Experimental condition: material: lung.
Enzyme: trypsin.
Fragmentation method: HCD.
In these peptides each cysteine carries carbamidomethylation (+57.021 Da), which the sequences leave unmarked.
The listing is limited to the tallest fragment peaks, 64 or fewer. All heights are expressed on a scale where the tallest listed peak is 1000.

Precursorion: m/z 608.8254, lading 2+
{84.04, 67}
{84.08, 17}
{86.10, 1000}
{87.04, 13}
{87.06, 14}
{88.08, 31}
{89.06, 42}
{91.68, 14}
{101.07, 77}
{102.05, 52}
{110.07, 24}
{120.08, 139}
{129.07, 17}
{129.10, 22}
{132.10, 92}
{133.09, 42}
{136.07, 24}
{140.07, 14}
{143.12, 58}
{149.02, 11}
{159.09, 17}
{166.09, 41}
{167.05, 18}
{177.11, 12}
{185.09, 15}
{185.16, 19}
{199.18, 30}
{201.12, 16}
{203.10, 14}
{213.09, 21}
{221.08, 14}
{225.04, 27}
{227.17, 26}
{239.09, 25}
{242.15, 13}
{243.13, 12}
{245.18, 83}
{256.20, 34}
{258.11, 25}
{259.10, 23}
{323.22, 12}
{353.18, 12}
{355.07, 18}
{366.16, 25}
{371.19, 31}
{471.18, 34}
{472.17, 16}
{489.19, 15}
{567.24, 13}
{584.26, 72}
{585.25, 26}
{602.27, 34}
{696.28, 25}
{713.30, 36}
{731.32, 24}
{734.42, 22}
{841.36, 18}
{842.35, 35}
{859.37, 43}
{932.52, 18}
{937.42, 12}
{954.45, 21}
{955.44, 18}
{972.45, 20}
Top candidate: ETSGNLEQLLL
Conf.: 0.99
Alternative assignments: -
PTMs: none; Precursor error: +1.3 ppm; Intensity explained: 69%; Observed mass: 1215.636 Da; Specificity: one end was not made by the enzyme
Peak assignments: 132.10 (y1 +L), 245.18 (y2 +L), 489.19 (b5), 602.27 (b6 +L), 731.32 (b7 +E), 859.37 (b8 +Q), 972.45 (b9 +L), 227.17 (y2-H2O), 213.09 (b2-H2O), 471.18 (b5-H2O), 472.17 (b5-NH3), 584.26 (b6-H2O), 585.25 (b6-NH3), 713.30 (b7-H2O), 841.36 (b8-H2O), 842.35 (b8-NH3), 954.45 (b9-H2O), 955.44 (b9-NH3), 102.05 (a1), 203.10 (a2), 242.15 (internal-QL), 243.13 (internal-LE), 258.11 (internal-EQ), 259.10 (internal-SGN), 353.18 (internal-LEQ-H2O), 371.19 (internal-LEQ), 84.04 (imm. E-H2O), 86.10 (imm. L/I), 87.06 (imm. N), 101.07 (imm. Q)